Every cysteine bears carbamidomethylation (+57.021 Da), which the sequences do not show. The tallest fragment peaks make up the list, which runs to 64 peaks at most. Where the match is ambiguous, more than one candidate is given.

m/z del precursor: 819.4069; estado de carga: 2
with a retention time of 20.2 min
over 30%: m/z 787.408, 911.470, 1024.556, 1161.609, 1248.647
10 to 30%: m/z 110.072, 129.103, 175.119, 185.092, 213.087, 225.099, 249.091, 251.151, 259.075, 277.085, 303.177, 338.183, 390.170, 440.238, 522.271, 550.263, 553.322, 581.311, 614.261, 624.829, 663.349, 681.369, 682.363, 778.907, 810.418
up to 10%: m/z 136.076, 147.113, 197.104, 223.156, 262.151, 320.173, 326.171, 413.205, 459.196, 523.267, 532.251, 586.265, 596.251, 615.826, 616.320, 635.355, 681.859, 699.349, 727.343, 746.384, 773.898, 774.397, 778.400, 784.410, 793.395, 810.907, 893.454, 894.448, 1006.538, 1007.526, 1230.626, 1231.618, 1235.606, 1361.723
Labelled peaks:
175.119 → y1 +R
303.177 → y2 +Q
440.238 → y3 +H
553.322 → y4 +L
682.363 → y5 +E
810.418 → y6 +Q
911.470 → y7 +T
1024.556 → y8 +L
1161.609 → y9 +H
581.311 → y9^2+
1248.647 → y10 +S
624.829 → y10^2+
1361.723 → y11 +I
681.369 → y11^2+
277.085 → b2 +M(ox)E
390.170 → b3 +I
614.261 → b5 +SH
727.343 → b6 +L
793.395 → y6-NH3
893.454 → y7-H2O
894.448 → y7-NH3
1006.538 → y8-H2O
1007.526 → y8-NH3
1230.626 → y10-H2O
1231.618 → y10-NH3
615.826 → y10-H2O^2+
616.320 → y10-NH3^2+
213.087 → b2-CH4SO
259.075 → b2-H2O
326.171 → b3-CH4SO
413.205 → b4-CH4SO
459.196 → b4-H2O
550.263 → b5-CH4SO
596.251 → b5-H2O
663.349 → b6-CH4SO
249.091 → a2
586.265 → a5
699.349 → a6
787.408 → p-CH4SO^2+
197.104 → internal-SH-CO
223.156 → internal-HL-CO
225.099 → internal-SH
251.151 → internal-HL
320.173 → internal-ISH-H2O
338.183 → internal-ISH
110.072 → Imm-H
Interpretation: M(ox)EISHLTQELHQR (99%)
PTMs: oxidation on M1; Elemental formula: C68H112N22O23S; Precursor error: +0.1 ppm; Explained intensity: 85%; Measured neutral mass: 1636.799 Da; Residues the ladder does not order: M1-E2

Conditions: In terms of species, the sample is from Homo sapiens. Sample conditions: material: purified centrosomes; extract: centrosome fraction; method: nanoLC-MS/MS, Q Exactive. Protease: trypsin. The fragments were produced by HCD.